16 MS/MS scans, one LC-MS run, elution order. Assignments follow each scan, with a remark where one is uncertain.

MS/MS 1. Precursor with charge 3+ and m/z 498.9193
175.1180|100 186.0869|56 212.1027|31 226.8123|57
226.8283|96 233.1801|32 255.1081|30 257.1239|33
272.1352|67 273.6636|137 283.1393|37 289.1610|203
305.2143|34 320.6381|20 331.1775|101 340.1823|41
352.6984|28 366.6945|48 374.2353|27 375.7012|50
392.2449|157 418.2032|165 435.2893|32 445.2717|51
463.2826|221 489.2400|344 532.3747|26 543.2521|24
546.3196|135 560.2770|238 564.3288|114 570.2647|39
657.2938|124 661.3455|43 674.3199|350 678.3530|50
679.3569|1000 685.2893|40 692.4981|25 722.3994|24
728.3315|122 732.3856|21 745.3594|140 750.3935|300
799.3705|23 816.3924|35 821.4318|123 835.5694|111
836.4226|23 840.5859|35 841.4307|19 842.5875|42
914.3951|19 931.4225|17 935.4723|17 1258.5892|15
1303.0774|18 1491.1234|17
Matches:
1) [+304.2071]-SATDAANAAQ[+0.9840]NR: 0.98
Calculated monoisotopic mass: 1493.7395 Da | Matched intensity: 78% | Precursor neutral mass: 1493.736 Da
Marked peaks: 175.1180 (y1) | 186.0869 (internal AN) | 257.1239 (internal AAN) | 272.1352 (y2-NH3) | 289.1610 (y2) | 305.2143 (tag ion) | 392.2449 (b1) | 418.2032 (y3) | 435.2893 (a2) | 445.2717 (b2-H2O) | 463.2826 (b2) | 489.2400 (y4) | 543.2521 (y5-NH3) | 546.3196 (b3-H2O) | 560.2770 (y5) | 564.3288 (b3) | 657.2938 (y6-NH3) | 661.3455 (b4-H2O) | 674.3199 (y6) | 679.3569 (b4) | 722.3994 (a5) | 728.3315 (y7-NH3) | 732.3856 (b5-H2O) | 745.3594 (y7) | 750.3935 (b5) | 799.3705 (y8-NH3) | 816.3924 (y8) | 821.4318 (b6) | 914.3951 (y9-NH3) | 931.4225 (y9) | 935.4723 (b7)

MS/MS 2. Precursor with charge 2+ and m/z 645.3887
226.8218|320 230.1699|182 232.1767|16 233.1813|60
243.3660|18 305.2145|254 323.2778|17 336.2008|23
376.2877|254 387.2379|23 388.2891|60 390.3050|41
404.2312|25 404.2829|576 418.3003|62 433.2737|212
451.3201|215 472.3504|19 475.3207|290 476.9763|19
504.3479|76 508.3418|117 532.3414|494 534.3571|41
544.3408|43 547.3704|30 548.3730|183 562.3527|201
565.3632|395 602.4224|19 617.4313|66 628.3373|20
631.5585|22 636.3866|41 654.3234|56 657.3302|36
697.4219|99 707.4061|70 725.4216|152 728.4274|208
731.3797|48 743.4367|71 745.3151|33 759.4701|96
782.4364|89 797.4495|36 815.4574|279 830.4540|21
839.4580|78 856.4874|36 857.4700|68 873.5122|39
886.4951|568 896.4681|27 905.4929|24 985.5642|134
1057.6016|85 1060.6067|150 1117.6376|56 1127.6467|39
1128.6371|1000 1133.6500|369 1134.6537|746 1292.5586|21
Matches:
1) [+304.2071]-VASYGGK[+304.2071]: 0.99
Calculated monoisotopic mass: 1288.7636 Da | Matched intensity: 44% | Taxon: Bdellovibrio bacteriovorus | Precursor neutral mass: 1288.763 Da
Marked peaks: 305.2145 (tag ion) | 376.2877 (a1) | 404.2829 (b1) | 451.3201 (y1) | 475.3207 (b2) | 508.3418 (y2) | 534.3571 (a3) | 544.3408 (b3-H2O) | 562.3527 (b3) | 565.3632 (y3) | 636.3866 (precursor-H2O^2+) | 697.4219 (a4) | 707.4061 (b4-H2O) | 725.4216 (b4) | 728.4274 (y4) | 782.4364 (b5) | 797.4495 (y5-H2O) | 815.4574 (y5) | 839.4580 (b6) | 886.4951 (y6)

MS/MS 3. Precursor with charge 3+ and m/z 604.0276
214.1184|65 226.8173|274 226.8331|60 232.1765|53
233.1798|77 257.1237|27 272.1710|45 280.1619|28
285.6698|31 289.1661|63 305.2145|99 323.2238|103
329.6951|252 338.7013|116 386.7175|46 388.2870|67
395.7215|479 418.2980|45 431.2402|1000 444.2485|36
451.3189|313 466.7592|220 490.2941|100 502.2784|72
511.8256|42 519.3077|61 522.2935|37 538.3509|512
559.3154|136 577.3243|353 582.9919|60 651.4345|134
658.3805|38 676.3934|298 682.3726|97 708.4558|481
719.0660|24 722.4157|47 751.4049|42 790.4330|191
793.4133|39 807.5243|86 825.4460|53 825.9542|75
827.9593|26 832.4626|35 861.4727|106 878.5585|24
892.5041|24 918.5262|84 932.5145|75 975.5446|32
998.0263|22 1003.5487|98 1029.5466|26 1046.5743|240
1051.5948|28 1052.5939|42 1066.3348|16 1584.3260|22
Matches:
1) [+304.2071]-NASVNAAAVGLSK[+304.2071]: 0.99
Calculated monoisotopic mass: 1809.0605 Da | Matched intensity: 43% | Taxon: Bdellovibrio bacteriovorus | Precursor neutral mass: 1809.061 Da
Marked peaks: 214.1184 (internal AAA) | 257.1237 (internal NAA) | 305.2145 (tag ion) | 451.3189 (y1) | 490.2941 (b2) | 538.3509 (y2) | 559.3154 (b3-H2O) | 577.3243 (b3) | 651.4345 (y3) | 658.3805 (b4-H2O) | 676.3934 (b4) | 708.4558 (y4) | 790.4330 (b5) | 807.5243 (y5) | 861.4727 (b6) | 878.5585 (y6) | 932.5145 (b7) | 1003.5487 (b8)

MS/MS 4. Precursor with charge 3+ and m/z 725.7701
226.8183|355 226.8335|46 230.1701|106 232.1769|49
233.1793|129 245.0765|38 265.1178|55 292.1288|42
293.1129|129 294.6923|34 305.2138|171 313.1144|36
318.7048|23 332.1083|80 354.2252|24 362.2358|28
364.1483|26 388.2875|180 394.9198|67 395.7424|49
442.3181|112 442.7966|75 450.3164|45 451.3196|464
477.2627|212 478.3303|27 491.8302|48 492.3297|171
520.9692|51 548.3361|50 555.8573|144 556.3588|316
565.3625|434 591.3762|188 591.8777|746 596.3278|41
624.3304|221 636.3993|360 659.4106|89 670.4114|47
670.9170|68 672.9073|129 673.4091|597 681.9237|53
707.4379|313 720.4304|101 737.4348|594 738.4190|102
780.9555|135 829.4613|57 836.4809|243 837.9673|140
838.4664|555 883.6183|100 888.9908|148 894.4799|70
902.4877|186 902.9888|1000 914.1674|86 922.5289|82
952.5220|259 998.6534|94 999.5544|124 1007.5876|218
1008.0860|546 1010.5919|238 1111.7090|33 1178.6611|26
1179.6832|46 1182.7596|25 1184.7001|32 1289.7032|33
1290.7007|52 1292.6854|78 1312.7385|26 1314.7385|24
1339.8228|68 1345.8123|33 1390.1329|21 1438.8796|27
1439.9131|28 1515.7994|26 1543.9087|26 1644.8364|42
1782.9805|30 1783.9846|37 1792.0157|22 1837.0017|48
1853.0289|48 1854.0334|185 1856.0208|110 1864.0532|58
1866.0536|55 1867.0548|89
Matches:
1) [+304.2071]-GDFIVNQVN[+0.9840]K[+304.2071]K[+304.2071]: 0.70
2) [+304.2071]-GDFIVN[+0.9840]QVNK[+304.2071]K[+304.2071]: 0.05
3) other: 0.25
Precursor neutral mass: 2174.288 Da
Marked peaks for the first candidate: 305.2138 (tag ion) | 362.2358 (b1) | 442.3181 (y2^2+) | 451.3196 (y1) | 477.2627 (b2) | 596.3278 (a3) | 624.3304 (b3) | 670.4114 (y6^2+) | 670.9170 (y6^2+ isotope) | 836.4809 (b5) | 883.6183 (y2) | 998.6534 (y3) | 1292.6854 (b9) | 1339.8228 (y6) | 1438.8796 (y7)

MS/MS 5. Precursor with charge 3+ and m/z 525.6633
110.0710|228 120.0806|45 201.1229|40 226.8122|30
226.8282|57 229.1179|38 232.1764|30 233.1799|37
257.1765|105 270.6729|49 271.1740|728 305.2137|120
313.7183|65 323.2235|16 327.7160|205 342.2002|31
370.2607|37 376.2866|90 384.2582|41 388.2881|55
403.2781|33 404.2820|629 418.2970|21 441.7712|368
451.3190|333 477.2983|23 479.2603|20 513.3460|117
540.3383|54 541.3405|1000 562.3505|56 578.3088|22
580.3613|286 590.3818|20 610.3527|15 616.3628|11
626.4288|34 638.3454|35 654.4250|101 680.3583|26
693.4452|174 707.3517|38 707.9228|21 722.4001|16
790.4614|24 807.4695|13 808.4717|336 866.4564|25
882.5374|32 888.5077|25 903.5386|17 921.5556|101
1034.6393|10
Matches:
1) [+304.2071]-VHIIN[+0.9840]LEK[+304.2071]: 0.99
Calculated monoisotopic mass: 1573.9689 Da | Matched intensity: 85% | Precursor neutral mass: 1573.968 Da
Marked peaks: 110.0710 (immonium H) | 201.1229 (internal IN[+0.9840]-CO) | 229.1179 (internal IN[+0.9840]) | 271.1740 (b2^2+) | 305.2137 (tag ion) | 327.7160 (b3^2+) | 342.2002 (internal IIN[+0.9840]) | 376.2866 (a1) | 384.2582 (b4^2+) | 404.2820 (b1) | 441.7712 (b5^2+) | 451.3190 (y1) | 479.2603 (internal HIIN[+0.9840]) | 513.3460 (a2) | 541.3405 (b2) | 562.3505 (y2-H2O) | 580.3613 (y2) | 626.4288 (a3) | 654.4250 (b3) | 693.4452 (y3) | 790.4614 (y4-H2O) | 808.4717 (y4) | 882.5374 (b5) | 903.5386 (y5-H2O) | 921.5556 (y5) | 1034.6393 (y6)

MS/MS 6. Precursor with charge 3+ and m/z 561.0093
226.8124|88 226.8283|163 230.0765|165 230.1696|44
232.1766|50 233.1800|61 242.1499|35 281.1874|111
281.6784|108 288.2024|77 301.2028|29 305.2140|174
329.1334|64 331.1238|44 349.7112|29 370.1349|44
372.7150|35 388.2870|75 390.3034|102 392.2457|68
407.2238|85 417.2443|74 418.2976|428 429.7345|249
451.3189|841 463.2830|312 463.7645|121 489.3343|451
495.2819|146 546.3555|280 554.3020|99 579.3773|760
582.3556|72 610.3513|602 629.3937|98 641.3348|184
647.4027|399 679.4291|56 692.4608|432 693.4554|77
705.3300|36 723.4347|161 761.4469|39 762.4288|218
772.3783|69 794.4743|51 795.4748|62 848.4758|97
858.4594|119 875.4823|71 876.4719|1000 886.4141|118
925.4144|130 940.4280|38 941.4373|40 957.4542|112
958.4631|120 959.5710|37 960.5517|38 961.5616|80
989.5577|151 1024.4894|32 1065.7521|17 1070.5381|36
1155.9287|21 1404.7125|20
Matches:
1) [+304.2071]-LAGTN[+0.9840]NILQK[+304.2071]: 0.75
2) [+304.2071]-LAGTNN[+0.9840]ILQK[+304.2071]: 0.25
Taxon: Bdellovibrio bacteriovorus | Precursor neutral mass: 1680.006 Da
Marked peaks for the first candidate: 230.0765 (internal N[+0.9840]N) | 242.1499 (internal LQ) | 281.6784 (y2-NH3^2+) | 305.2140 (tag ion) | 331.1238 (internal TN[+0.9840]N) | 390.3034 (a1) | 418.2976 (b1) | 451.3189 (y1) | 489.3343 (b2) | 546.3555 (b3) | 579.3773 (y2) | 629.3937 (b4-H2O) | 647.4027 (b4) | 692.4608 (y3) | 762.4288 (b5) | 848.4758 (a6) | 858.4594 (b6-H2O) | 876.4719 (b6) | 961.5616 (a7) | 989.5577 (b7)

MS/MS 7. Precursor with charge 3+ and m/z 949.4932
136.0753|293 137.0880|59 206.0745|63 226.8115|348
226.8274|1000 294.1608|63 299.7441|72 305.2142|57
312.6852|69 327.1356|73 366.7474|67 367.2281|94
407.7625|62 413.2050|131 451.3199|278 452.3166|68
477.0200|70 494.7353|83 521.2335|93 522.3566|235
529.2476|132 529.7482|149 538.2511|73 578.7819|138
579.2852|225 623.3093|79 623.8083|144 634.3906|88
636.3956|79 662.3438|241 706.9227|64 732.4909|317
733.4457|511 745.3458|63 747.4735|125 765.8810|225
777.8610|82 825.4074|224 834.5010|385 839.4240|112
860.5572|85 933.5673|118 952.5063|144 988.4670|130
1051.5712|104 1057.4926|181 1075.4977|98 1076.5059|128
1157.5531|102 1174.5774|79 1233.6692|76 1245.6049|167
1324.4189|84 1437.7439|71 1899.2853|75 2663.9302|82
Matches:
1) [+304.2071]-DQNYYSVAVNAGYYVTPNAK[+304.2071] at M+1: 0.99
Calculated monoisotopic mass: 2844.4580 Da | Matched intensity: 40% | Precursor neutral mass: 2845.458 Da (M+1 peak)
Marked peaks: 136.0753 (immonium Y) | 305.2142 (tag ion) | 367.2281 (y4^2+) | 451.3199 (y1) | 522.3566 (y2) | 636.3956 (y3) | 662.3438 (b3) | 733.4457 (y4) | 825.4074 (b4) | 834.5010 (y5) | 933.5673 (y6) | 988.4670 (b5) | 1057.4926 (b6-H2O) | 1075.4977 (b6) | 1076.5059 (b6 isotope) | 1157.5531 (b7-NH3) | 1174.5774 (b7) | 1245.6049 (b8)

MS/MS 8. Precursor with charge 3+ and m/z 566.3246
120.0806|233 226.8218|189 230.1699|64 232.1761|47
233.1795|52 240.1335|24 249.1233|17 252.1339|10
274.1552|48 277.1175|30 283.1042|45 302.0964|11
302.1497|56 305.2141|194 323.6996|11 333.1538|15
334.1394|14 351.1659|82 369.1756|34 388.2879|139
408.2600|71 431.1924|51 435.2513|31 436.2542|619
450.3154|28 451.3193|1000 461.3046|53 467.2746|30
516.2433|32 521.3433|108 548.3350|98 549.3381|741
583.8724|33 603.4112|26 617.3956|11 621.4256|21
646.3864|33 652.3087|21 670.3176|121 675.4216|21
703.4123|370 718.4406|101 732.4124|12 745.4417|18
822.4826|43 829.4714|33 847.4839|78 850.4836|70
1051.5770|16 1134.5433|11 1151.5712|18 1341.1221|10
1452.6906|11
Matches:
1) [+304.2071]-MIPGFED[-18.0106]GIK[+304.2071]: 0.80
2) other: 0.20
Precursor neutral mass: 1695.952 Da
Marked peaks: 120.0806 (immonium F) | 249.1233 (internal FE-CO) | 277.1175 (internal FE) | 302.1497 (internal PGF) | 305.2141 (tag ion) | 334.1394 (internal GFE) | 408.2600 (a1) | 431.1924 (internal PGFE) | 436.2542 (b1) | 451.3193 (y1) | 521.3433 (a2) | 549.3381 (b2) | 603.4112 (y3-H2O) | 621.4256 (y3) | 646.3864 (b3) | 675.4216 (a4) | 703.4123 (b4) | 718.4406 (y4) | 822.4826 (a5) | 829.4714 (y5-H2O) | 847.4839 (y5) | 850.4836 (b5) | 1051.5770 (y7)

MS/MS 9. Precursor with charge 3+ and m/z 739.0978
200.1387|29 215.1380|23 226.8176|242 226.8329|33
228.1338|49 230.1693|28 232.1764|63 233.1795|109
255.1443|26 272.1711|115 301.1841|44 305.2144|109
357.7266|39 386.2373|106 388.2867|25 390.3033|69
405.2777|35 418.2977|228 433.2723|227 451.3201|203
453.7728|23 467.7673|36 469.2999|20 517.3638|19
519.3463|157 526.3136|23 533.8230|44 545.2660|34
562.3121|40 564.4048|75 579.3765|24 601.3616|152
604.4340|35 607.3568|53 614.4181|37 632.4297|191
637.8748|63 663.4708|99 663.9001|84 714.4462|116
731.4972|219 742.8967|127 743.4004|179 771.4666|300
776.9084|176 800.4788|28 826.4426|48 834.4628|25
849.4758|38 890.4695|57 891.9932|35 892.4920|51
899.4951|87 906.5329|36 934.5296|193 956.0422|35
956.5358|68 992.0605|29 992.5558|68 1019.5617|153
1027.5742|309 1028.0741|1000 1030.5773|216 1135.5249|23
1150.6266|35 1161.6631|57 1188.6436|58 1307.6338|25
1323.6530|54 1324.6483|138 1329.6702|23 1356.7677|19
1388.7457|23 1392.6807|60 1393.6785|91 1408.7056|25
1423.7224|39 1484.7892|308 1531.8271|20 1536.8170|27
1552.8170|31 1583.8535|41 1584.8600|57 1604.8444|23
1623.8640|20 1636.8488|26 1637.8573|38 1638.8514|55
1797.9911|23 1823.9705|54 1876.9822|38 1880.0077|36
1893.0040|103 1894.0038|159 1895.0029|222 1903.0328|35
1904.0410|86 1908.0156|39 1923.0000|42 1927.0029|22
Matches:
1) [+304.2071]-LTIVPAQTSAEDVLK[+304.2071] + a sodium ion in place of a proton (+21.982 Da) (site open): 0.90
Precursor neutral mass: 2214.272 Da
Marked peaks: 305.2144 (tag ion) | 390.3033 (a1) | 418.2977 (b1) | 451.3201 (y1) | 519.3463 (b2) | 564.4048 (y2) | 604.4340 (a3) | 614.4181 (b3-H2O) | 632.4297 (b3) | 663.4708 (y3) | 731.4972 (b4) | 742.8967 (y11^2+) | 743.4004 (y11^2+ isotope) | 800.4788 (y4) | 899.4951 (y14^2+) | 1188.6436 (y8) | 1484.7892 (y11) | 1552.8170 (b12) | 1583.8535 (y12) | 1584.8600 (y12 isotope) | 1797.9911 (y14)

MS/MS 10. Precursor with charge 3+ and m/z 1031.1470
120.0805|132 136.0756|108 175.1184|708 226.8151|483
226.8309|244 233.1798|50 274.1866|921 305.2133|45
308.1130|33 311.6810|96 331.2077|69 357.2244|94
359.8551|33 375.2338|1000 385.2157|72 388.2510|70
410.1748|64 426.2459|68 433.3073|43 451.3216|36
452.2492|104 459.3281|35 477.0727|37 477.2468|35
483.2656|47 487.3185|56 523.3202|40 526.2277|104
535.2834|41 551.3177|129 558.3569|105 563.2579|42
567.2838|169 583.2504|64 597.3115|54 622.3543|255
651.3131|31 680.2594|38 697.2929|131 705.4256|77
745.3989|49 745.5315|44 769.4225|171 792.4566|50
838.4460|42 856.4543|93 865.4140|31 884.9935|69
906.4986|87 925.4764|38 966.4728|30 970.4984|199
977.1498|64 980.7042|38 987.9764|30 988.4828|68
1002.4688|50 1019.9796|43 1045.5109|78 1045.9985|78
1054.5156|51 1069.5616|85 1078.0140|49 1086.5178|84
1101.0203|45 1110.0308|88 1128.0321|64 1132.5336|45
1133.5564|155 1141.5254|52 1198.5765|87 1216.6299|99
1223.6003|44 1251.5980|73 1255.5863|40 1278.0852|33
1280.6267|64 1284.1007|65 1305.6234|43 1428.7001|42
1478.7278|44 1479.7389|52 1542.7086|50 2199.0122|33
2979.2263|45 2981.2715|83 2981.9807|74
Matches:
1) [+304.2071]-M[+15.9949]VAFSNYFFDTTQGHSQINGC[+47.9847]TVR: 0.90
Calculated monoisotopic mass: 3090.4136 Da | Matched intensity: 60% | Precursor neutral mass: 3090.419 Da
Marked peaks: 120.0805 (immonium F) | 136.0756 (immonium Y) | 175.1184 (y1) | 274.1866 (y2) | 305.2133 (tag ion) | 357.2244 (y3-H2O) | 375.2338 (y3) | 410.1748 (internal QGHS) | 452.2492 (b1) | 487.3185 (b2-CH4SO) | 523.3202 (a2) | 526.2277 (y4) | 551.3177 (b2) | 558.3569 (b3-CH4SO) | 583.2504 (y5) | 622.3543 (b3) | 680.2594 (y6-NH3) | 697.2929 (y6) | 705.4256 (b4-CH4SO) | 769.4225 (b4) | 792.4566 (b5-CH4SO) | 838.4460 (b5-H2O) | 856.4543 (b5) | 906.4986 (b6-CH4SO) | 970.4984 (b6) | 1069.5616 (b7-CH4SO) | 1133.5564 (b7) | 1141.5254 (b17^2+) | 1216.6299 (b8-CH4SO) | 1280.6267 (b8) | 1478.7278 (b10-CH4SO) | 1479.7389 (b10-CH4SO isotope)

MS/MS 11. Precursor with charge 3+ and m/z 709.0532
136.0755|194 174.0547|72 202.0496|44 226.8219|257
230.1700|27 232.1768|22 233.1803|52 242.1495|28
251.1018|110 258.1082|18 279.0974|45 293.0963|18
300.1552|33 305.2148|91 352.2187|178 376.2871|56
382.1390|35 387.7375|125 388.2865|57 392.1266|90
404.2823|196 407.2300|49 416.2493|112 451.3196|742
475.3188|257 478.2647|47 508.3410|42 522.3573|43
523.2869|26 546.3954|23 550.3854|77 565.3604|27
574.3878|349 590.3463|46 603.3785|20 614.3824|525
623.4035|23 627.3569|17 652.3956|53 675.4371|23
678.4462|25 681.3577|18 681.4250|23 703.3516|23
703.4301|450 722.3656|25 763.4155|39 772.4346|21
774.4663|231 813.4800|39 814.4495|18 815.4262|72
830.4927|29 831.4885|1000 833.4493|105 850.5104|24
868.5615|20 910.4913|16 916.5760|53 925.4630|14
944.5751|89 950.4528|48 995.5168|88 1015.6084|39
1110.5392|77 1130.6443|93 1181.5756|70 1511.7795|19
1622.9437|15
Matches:
1) [+304.2071]-VAVEAGIADYW[+31.9898]YK[+304.2071]: 0.90
Calculated monoisotopic mass: 2124.1389 Da | Matched intensity: 72% | Precursor neutral mass: 2124.138 Da
Marked peaks: 136.0755 (immonium Y) | 242.1495 (internal AGI) | 251.1018 (internal DY-CO) | 258.1082 (internal EAG) | 279.0974 (internal DY) | 300.1552 (internal AVE) | 305.2148 (tag ion) | 376.2871 (a1) | 382.1390 (internal YW[+31.9898]) | 404.2823 (b1) | 451.3196 (y1) | 475.3188 (b2) | 546.3954 (a3) | 574.3878 (b3) | 614.3824 (y2) | 675.4371 (a4) | 703.3516 (y9-NH3^2+) | 703.4301 (b4) | 774.4663 (b5) | 813.4800 (b6-H2O) | 815.4262 (y3-NH3) | 831.4885 (b6) | 916.5760 (a7) | 944.5751 (b7) | 995.5168 (y4) | 1015.6084 (b8) | 1110.5392 (y5) | 1130.6443 (b9) | 1181.5756 (y6) | 1511.7795 (b11)

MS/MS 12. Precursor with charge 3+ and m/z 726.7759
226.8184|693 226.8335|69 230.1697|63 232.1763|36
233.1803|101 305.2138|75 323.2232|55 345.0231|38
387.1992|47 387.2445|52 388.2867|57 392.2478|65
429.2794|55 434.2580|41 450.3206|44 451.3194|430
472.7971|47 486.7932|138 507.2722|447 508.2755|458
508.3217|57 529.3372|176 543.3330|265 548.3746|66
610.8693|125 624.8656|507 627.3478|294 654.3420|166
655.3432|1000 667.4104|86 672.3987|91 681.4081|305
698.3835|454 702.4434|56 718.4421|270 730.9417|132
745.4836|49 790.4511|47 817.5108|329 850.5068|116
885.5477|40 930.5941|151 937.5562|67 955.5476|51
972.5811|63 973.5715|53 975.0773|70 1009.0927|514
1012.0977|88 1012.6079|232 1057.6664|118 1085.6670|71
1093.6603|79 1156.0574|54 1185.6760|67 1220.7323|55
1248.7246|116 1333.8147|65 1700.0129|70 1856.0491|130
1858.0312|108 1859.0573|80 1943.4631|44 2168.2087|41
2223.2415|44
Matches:
1) [+304.2071]-ERVPVSIYLVN[-17.0265]GIK[+304.2071]: 0.70
2) other: 0.30
Precursor neutral mass: 2177.306 Da
Marked peaks: 305.2138 (tag ion) | 434.2580 (b1) | 451.3194 (y1) | 486.7932 (b6^2+) | 543.3330 (b7^2+) | 624.8656 (b8^2+) | 672.3987 (b3-NH3) | 681.4081 (b9^2+) | 718.4421 (y4) | 730.9417 (b10^2+) | 817.5108 (y5) | 885.5477 (b5) | 930.5941 (y6) | 955.5476 (b6-NH3) | 972.5811 (b6) | 1057.6664 (a7) | 1085.6670 (b7) | 1093.6603 (y7) | 1220.7323 (a8) | 1248.7246 (b8)

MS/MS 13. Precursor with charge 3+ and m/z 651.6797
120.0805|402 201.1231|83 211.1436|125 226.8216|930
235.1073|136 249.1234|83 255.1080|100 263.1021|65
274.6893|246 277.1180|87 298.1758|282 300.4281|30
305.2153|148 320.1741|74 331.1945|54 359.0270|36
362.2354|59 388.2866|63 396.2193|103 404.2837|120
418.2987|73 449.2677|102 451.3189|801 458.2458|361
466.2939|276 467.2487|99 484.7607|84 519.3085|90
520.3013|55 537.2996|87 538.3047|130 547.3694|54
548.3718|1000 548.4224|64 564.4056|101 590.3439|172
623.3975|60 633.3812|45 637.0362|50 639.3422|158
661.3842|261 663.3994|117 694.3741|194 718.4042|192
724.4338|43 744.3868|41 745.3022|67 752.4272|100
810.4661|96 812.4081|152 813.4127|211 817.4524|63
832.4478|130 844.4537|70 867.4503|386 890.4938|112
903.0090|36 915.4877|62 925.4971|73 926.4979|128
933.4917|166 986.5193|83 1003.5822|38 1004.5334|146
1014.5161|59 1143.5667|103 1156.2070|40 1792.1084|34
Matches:
1) [+304.2071]-GSW[+3.9949]LDFEFDPK[+304.2071]: 0.90
Calculated monoisotopic mass: 1952.0177 Da | Matched intensity: 38% | Precursor neutral mass: 1952.017 Da
Marked peaks: 120.0805 (immonium F) | 274.6893 (y2^2+) | 305.2153 (tag ion) | 362.2354 (b1) | 449.2677 (b2) | 451.3189 (y1) | 548.3718 (y2) | 639.3422 (b3) | 663.3994 (y3) | 724.4338 (a4) | 752.4272 (b4) | 810.4661 (y4) | 867.4503 (b5) | 986.5193 (a6) | 1014.5161 (b6) | 1143.5667 (b7)

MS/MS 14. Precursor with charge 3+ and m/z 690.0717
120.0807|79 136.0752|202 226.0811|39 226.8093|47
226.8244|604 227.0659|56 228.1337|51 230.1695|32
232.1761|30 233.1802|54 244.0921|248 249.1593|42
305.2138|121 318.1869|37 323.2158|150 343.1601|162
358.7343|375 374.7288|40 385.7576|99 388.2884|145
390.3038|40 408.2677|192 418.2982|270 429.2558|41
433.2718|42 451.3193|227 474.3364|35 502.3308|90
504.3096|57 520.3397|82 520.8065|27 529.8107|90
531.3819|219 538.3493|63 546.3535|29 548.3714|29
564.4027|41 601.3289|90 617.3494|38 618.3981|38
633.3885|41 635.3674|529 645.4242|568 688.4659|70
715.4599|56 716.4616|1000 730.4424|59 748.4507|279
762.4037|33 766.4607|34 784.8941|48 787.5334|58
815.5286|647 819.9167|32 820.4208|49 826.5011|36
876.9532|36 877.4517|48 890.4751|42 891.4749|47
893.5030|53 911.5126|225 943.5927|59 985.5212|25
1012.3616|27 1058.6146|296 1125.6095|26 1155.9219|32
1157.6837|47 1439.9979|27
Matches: no confident match
Precursor neutral mass: 2067.193 Da

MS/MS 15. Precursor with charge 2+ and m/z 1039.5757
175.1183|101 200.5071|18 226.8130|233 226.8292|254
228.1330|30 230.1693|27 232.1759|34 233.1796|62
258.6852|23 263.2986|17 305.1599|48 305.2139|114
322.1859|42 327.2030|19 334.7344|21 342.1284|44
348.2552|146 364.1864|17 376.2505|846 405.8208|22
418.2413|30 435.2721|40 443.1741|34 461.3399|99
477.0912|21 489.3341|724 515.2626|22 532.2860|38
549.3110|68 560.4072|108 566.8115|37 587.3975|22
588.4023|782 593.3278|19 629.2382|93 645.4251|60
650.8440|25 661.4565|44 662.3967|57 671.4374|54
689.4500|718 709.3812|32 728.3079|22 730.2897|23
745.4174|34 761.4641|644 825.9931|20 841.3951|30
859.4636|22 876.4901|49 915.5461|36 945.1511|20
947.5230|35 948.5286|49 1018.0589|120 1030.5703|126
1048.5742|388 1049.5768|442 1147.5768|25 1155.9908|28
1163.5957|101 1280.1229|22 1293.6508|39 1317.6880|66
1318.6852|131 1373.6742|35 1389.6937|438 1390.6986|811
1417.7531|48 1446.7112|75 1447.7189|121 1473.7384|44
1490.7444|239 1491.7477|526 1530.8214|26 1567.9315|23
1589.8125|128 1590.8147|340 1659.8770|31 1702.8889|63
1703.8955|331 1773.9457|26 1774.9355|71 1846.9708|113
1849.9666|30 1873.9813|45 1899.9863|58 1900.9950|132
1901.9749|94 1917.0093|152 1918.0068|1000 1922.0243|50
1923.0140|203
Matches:
1) [+304.2071]-ALVTPEDTADVLNIFR: 0.99
Calculated monoisotopic mass: 2077.1380 Da | Matched intensity: 54% | Precursor neutral mass: 2077.137 Da
Marked peaks: 175.1183 (y1) | 228.1330 (internal LN) | 305.1599 (y2-NH3) | 305.2139 (tag ion) | 322.1859 (y2) | 327.2030 (internal VLN) | 342.1284 (internal PED) | 348.2552 (a1) | 376.2505 (b1) | 418.2413 (y3-NH3) | 435.2721 (y3) | 443.1741 (internal TPED) | 461.3399 (a2) | 489.3341 (b2) | 532.2860 (y4-NH3) | 549.3110 (y4) | 560.4072 (a3) | 588.4023 (b3) | 629.2382 (internal PEDTAD) | 661.4565 (a4) | 662.3967 (y5) | 671.4374 (b4-H2O) | 689.4500 (b4) | 761.4641 (y6) | 859.4636 (y7-NH3) | 876.4901 (y7) | 915.5461 (b6) | 947.5230 (y8) | 1030.5703 (b7) | 1048.5742 (y9) | 1049.5768 (y9 isotope) | 1163.5957 (y10) | 1317.6880 (b10) | 1389.6937 (y12) | 1490.7444 (y13) | 1589.8125 (y14) | 1702.8889 (y15)

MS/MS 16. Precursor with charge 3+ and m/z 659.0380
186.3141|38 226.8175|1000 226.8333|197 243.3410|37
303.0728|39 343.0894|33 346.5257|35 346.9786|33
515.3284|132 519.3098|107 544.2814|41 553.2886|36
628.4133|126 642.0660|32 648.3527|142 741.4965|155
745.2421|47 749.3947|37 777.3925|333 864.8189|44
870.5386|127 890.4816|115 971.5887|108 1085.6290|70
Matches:
1) [+304.2071]-S[+27.9949]VEELNTELLNLLR: 0.90
Calculated monoisotopic mass: 1974.0958 Da | Matched intensity: 47% | Precursor neutral mass: 1974.092 Da
Marked peaks: 515.3284 (y4) | 519.3098 (b2) | 628.4133 (y5) | 648.3527 (b3) | 741.4965 (y6) | 749.3947 (a4) | 777.3925 (b4) | 870.5386 (y7) | 890.4816 (b5) | 971.5887 (y8) | 1085.6290 (y9)

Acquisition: The proteins had been digested by trypsin. The mass spectrometer was Orbitrap Fusion Lumos.